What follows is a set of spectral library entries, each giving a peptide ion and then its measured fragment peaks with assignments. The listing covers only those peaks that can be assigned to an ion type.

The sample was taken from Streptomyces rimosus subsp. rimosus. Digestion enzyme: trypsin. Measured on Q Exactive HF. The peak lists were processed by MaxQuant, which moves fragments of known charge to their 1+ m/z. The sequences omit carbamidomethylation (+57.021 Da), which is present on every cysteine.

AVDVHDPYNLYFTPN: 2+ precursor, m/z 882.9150
-----
(230.114 100) <y2+>
(637.296 29) <b6+>
(136.076 24) <imm Y>
(1124.546 22) <b10+>
(331.163 16) <y3+>
(213.088 12) <y2-NH3+>
(1011.454 12) <b9+>
(133.062 9) <y1+>
(286.140 8) <b3+>
(1287.615 7) <b11+>
(253.094 7) <int(HD)>
(522.269 5) <b5+>
(1434.670 5) <b12+>
(171.113 5) <b2+>
(249.124 5) <int(FT)>
(199.107 5) <int(TP)>
(1517.700 4) <b13-H2O+>
(494.274 4) <a5+>
(143.118 4) <a2+>
(228.134 4) <int(NL)>
(467.187 3) <int(DVHD)>
(740.344 3) <y12++>
-----
Match confidence: 99%

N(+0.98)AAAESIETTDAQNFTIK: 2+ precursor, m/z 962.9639
-----
(1267.619 100) <y11+>
(1138.576 72) <y10+>
(258.109 54) <b3+>
(1467.735 47) <y13+>
(821.455 39) <y7+>
(1380.711 34) <y12+>
(1037.529 34) <y9+>
(187.072 32) <b2+>
(936.482 29) <y8+>
(329.147 27) <b4+>
(1249.606 25) <y11-H2O+>
(527.209 23) <b6-H2O+>
(147.113 22) <y1+>
(1596.784 21) <y14+>
(159.076 18) <a2+>
(640.292 15) <b7-H2O+>
(545.222 14) <b6+>
(143.082 14) <int(AA)>
(201.087 14) <int(AE)>
(361.246 13) <y3+>
(301.152 12) <a4+>
(458.192 12) <b5+>
(272.125 11) <int(AAE)>
(750.418 10) <y6+>
(508.317 9) <y4+>
(201.124 9) <int(SI)>
(270.109 8) <int(AES-H2O)>
(288.119 8) <int(AES)>
-----
Match confidence: 98%

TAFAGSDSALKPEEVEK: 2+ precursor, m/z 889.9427
-----
(730.365 100) <y6+>
(1388.699 37) <y13+>
(1606.804 34) <y15+>
(320.162 31) <b3+>
(173.092 26) <b2+>
(858.454 23) <y7+>
(1459.739 16) <y14+>
(1129.603 13) <y10+>
(129.101 12) <y1-H2O+>
(258.145 11) <y2-H2O+>
(145.096 10) <a2+>
(147.112 10) <y1+>
(1244.637 10) <y11+>
(1331.654 9) <y12+>
(276.154 9) <y2+>
(1042.582 7) <y9+>
(971.544 7) <y8+>
(584.256 7) <int(PEEVE)>
(130.086 7) <y1-NH3+>
(375.223 7) <y3+>
(331.126 7) <int(AGSD)>
(219.113 7) <int(AF)>
(391.196 6) <b4+>
(356.146 5) <int(PEE)>
(191.118 5) <int(AF-CO)>
(504.268 5) <y4+>
(808.350 4) <b9+>
(712.357 4) <y6-H2O+>
(903.435 4) <b10-H2O+>
(921.435 4) <b10+>
-----
Match confidence: 99%